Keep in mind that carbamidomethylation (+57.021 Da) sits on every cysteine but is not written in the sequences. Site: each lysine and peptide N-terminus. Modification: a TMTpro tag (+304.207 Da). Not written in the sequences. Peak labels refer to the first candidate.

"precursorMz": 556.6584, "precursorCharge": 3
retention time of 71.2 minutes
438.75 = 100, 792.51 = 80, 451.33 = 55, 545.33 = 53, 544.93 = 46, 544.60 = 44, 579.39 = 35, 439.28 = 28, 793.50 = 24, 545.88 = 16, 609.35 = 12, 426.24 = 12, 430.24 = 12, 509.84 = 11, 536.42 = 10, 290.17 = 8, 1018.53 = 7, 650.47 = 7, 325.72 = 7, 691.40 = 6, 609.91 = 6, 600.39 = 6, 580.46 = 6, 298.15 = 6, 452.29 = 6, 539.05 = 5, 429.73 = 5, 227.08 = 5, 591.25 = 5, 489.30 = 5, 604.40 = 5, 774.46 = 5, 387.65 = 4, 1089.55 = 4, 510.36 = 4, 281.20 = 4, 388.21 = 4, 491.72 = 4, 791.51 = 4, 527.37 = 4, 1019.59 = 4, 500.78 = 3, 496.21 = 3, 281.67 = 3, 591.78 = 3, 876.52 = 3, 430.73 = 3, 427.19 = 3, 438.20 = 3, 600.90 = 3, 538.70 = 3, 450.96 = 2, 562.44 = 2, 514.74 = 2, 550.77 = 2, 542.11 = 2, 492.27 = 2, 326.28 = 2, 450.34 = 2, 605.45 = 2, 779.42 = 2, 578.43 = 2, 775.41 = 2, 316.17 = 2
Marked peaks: 290.17 y2^2 | 325.72 y3^2 | 430.24 y5-17^2 or y5-18^2 | 438.75 y5^2 | 451.33 y1 | 452.29 y1 13C | 489.30 y6^2 | 500.78 b6-18^2 | 509.84 b6^2 | 536.42 b7-18^2 | 545.33 b7^2 | 579.39 y2 | 580.46 y2 13C | 604.40 b2 | 605.45 b2 13C | 609.35 b8^2 | 650.47 y3 | 691.40 b3 | 774.46 b4-18 | 775.41 b4-18 13C | 779.42 y4 | 792.51 b4 | 793.50 b4 13C | 876.52 y5 | 1018.53 b6 | 1019.59 b6 13C | 1089.55 b7
Assignment: WLSTPEAQK (almost certain, 99%)
PTMs: only the fixed ones
Formula: C64[13C]14H124N14[15N]4O21
Calculated mass: 1666.9540 Da
Precursor mass error: -0.3 ppm
Explained intensity: 65%
Measured neutral mass: 1666.953 Da
Order taken from the database: W1-L2

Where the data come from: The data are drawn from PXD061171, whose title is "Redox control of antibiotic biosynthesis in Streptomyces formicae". Taxon: Streptomyces formicae. The proteins underwent trypsin digestion. The mass spectrometer used was Orbitrap Eclipse, with CID as the fragmentation method. Fragments were measured at unit resolution, so match them within 0.5 m/z.